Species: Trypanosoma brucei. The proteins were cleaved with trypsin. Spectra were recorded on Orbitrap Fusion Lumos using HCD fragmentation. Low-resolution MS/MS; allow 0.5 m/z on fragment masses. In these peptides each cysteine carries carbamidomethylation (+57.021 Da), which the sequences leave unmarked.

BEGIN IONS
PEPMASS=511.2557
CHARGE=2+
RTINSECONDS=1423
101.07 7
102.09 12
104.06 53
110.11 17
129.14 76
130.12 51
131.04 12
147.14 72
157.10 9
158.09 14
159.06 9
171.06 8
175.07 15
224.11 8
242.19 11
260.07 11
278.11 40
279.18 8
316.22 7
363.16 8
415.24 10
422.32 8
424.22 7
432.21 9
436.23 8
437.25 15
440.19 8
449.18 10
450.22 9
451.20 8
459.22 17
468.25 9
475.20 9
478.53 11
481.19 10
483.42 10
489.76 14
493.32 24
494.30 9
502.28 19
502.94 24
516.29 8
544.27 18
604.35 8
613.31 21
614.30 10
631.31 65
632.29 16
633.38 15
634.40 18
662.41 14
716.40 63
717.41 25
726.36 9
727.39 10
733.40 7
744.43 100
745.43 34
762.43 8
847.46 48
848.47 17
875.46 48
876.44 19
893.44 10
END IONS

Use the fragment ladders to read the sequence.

With a charge of 2+, the precursor at m/z 511.2557 amounts to 1020.497 Da as a neutral molecule.

b ladder as read from the N-terminus, with a proton (1.007) as the base:
b 415.24: +414.23 = a stretch that the mass alone does not identify
b 544.27: +129.03 = E
b 631.31: +87.04 = S
b 744.43: +113.12 = L/I
b 875.46: +131.03 = M
From the final b ion to the whole peptide (MH+ minus water): 128.03 = K/Q

Sequence with mass gaps: <gap 414.23>ESLM(K/Q). Leu and Ile weigh the same, so both are written L.

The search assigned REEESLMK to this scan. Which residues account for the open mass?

414.23: REE, 414.186 by calculation
The peptide's calculated mass is 1020.491 Da.

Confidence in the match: 0.99
Fragment assignments: 104.06 immonium M, 129.14 a1 or y1-18, 147.14 y1, 278.11 y2, 316.22 b5^2+, 415.24 b3, 424.22 y7-18^2+, 502.28 precursor-18^2+, 516.29 a4, 544.27 b4, 613.31 b5-18, 631.31 b5, 632.29 b5 iso1, 726.36 b6-18, 727.39 b6-17, 744.43 b6, 745.43 b6 iso1, 875.46 b7, 876.44 b7 iso1